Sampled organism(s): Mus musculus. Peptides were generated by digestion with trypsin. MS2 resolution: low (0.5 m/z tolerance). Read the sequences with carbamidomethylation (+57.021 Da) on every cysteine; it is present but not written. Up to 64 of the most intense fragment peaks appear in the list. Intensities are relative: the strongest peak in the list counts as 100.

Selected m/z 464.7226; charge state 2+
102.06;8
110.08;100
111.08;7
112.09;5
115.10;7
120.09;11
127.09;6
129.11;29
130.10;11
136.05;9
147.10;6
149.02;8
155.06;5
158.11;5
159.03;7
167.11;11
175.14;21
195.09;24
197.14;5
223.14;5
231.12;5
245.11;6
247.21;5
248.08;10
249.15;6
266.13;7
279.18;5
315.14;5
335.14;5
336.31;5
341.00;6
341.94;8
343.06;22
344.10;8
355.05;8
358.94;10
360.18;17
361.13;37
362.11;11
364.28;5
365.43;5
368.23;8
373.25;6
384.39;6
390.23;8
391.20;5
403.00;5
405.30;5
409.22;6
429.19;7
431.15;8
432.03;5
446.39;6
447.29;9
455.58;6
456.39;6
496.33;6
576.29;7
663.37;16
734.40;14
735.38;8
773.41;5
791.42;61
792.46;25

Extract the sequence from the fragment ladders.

Precursor neutral mass is 927.431 Da (m/z 464.7226, charge state 2+).

y series, C-terminal residue first, counted from water plus a proton (19.018):
y1 175.14: +156.12 = R
y 390.23: +215.09 = perhaps K/Q + S, or N + T (order unknown)
y 576.29: +186.06 = W
y 663.37: +87.08 = S
y 734.40: +71.03 = A
y 791.42: +57.02 = G
End of the y ladder to MH+: 137.02 = H

Beginning at a proton (1.007), read the b ions from the N-terminus:
b2 195.09: +194.08 = perhaps G + H, or P + P (order unknown)
b3 266.13: +71.04 = A

Reading, N- to C-terminus: HGASW(215.09 Da)R (unresolved stretches are given as masses).

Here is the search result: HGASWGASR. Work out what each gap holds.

Gap 215.09 -> GAS (215.091)
The peptide's calculated mass is 927.431 Da.

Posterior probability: 99%
Fragment matches: 175.14 y1, 390.23 y4, 576.29 y5, 663.37 y6, 734.40 y7, 791.42 y8, 195.09 b2, 266.13 b3, 158.11 y1-NH3, 245.11 y2-NH3, 373.25 y4-NH3, 358.94 y7-H2O 2+, 773.41 y8-H2O, 248.08 b3-H2O, 335.14 b4-H2O, 167.11 a2, 159.03 immonium W, 735.38 y7 isotope, 792.46 y8 isotope